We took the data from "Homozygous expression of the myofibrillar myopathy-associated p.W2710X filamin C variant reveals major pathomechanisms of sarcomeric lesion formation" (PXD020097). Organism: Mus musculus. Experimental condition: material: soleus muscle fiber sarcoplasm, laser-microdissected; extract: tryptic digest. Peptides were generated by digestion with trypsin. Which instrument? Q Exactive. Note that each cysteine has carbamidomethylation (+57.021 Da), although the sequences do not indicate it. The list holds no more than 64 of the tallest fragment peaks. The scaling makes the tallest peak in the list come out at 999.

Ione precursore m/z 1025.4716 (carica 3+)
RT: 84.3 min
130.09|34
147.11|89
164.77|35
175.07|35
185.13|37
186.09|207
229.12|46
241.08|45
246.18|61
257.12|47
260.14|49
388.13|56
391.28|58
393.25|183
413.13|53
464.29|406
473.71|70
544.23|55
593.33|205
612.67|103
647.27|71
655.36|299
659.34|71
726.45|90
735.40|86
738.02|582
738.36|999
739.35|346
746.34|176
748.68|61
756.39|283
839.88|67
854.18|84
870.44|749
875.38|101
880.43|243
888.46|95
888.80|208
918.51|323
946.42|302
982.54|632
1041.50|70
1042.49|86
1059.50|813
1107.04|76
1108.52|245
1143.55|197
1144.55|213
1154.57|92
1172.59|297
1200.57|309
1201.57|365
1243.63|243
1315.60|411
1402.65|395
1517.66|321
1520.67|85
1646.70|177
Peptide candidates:
1. MKEEEVEALLAGQEDSN(+0.98)GCINYEAFVK (98%)
Mods: deamidation on N17
Calculated monoisotopic mass: 3073.3896 Da
Error: +1.1 ppm
Explained intensity: 55%
Protein: Myosin light chain 1/3, skeletal muscle isoform (Myl1, P05977)
Residues: 157-183
Organism: Mus musculus
Explained peaks:
* 130.09 = y1-NH3
* 147.11 = y1
* 185.13 = internal-AL
* 186.09 = internal-GQ
* 229.12 = internal-EV
* 246.18 = y2
* 257.12 = internal-AGQ
* 260.14 = b2
* 388.13 = internal-EEE
* 393.25 = y3
* 464.29 = y4
* 473.71 = b8^2
* 593.33 = y5
* 647.27 = b5
* 746.34 = b6
* 756.39 = y6
* 870.44 = y7
* 875.38 = b7
* 946.42 = b8
* 1041.50 = b9-H2O
* 1042.49 = b9-H2O iso1
* 1059.50 = b9
* 1143.55 = y9
* 1144.55 = y9 iso1
* 1172.59 = b10
* 1200.57 = y10
* 1201.57 = y10 iso1
* 1243.63 = b11
* 1315.60 = y11
* 1517.66 = y13
* 1646.70 = y14